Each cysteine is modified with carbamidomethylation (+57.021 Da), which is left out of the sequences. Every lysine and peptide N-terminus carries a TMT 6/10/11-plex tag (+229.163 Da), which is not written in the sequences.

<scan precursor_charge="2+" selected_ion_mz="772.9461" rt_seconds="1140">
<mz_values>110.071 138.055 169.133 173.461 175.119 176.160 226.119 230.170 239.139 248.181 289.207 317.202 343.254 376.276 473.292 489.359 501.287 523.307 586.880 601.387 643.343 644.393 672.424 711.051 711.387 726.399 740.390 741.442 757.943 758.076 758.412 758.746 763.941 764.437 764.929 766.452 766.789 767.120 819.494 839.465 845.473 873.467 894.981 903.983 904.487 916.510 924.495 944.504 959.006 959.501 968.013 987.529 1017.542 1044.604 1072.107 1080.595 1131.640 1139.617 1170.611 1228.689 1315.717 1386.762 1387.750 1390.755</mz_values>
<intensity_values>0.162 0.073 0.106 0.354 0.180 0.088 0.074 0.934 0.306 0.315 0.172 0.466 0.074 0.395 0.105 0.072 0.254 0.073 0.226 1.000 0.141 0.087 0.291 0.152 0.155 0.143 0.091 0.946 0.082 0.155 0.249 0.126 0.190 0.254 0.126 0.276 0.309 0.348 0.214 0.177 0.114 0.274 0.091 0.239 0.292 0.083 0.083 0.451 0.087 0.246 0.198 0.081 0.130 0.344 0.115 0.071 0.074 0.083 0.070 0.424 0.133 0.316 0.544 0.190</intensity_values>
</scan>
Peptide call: SPSPQFAPQK 0.99
Formula: C65[13C]8H115N15[15N]2O19; Theoretical neutral mass: 1543.8764 Da; Precursor mass error: +0.8 ppm; Explained intensity: 42%; Bonds covered: 7 of 9; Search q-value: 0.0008; Protein's organism: Homo sapiens; Residues the ladder does not order: P4-Q5, P8-Q9
What each peak is:
y3+: 601.387
intact tag: 230.170
b1+: 317.202
b7+: 944.504
y9+: 1228.689
y1+: 376.276
y7+: 1044.604
y4+: 672.424
b6+: 873.467
precursor-NH3++: 764.437
b3+: 501.287
y5+: 819.494
precursor-H2O++: 763.941
a1+: 289.207
b5+: 726.399
a6+: 845.473
a3+: 473.292
a7+: 916.510
y8+: 1131.640

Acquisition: This one is from Homo sapiens. The sample: material: sperm from semen; clinical group: normal. Proteins were proteolysed with trypsin. Run on Orbitrap Fusion, fragmented with HCD.